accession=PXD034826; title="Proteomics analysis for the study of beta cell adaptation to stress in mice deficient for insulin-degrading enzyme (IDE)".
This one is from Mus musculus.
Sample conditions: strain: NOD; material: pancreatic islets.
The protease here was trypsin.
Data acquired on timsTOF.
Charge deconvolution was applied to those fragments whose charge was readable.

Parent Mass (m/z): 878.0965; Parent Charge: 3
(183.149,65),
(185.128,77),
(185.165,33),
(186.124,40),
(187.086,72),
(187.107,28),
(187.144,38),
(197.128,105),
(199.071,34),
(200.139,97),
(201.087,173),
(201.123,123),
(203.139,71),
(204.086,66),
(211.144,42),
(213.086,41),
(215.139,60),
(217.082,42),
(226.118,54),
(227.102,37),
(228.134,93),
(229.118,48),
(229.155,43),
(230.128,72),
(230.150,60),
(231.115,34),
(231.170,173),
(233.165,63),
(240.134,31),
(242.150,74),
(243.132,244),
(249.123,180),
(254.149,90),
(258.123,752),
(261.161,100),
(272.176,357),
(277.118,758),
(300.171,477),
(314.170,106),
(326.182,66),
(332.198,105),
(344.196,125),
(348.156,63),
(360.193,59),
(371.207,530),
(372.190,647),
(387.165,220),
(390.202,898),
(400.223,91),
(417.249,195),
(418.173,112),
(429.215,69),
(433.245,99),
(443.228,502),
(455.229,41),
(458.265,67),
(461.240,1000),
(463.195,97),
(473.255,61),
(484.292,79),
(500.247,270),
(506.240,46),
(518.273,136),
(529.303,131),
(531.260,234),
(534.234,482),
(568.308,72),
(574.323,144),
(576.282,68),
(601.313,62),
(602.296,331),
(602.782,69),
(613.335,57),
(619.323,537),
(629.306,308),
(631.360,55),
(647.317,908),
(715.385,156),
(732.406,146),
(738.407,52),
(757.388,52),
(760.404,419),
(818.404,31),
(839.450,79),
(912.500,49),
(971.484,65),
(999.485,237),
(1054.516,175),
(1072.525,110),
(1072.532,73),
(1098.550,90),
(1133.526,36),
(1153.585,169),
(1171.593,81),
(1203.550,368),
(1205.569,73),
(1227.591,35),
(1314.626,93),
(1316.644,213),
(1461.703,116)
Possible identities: {"(+57.02)-KVNAEGTVDTVFSEVC(+57.02)TYLDSLK": "30%"}
Precursor neutral mass: 2631.268 Da
Fragment assignments: 738.407 -> y_6 | 839.450 -> y_7 | 999.485 -> y_8 | 500.247 -> y_8^2+ | 1098.550 -> y_9 | 1227.591 -> y_10 | 1314.626 -> y_11 | 1461.703 -> y_12 | 186.124 -> b_1 | 757.388 -> b_7 | 971.484 -> b_9 | 1072.525 -> b_10 | 1171.593 -> b_11 | 1054.516 -> b_10-H2O | 1153.585 -> b_11-H2O | 1316.644 -> p^2+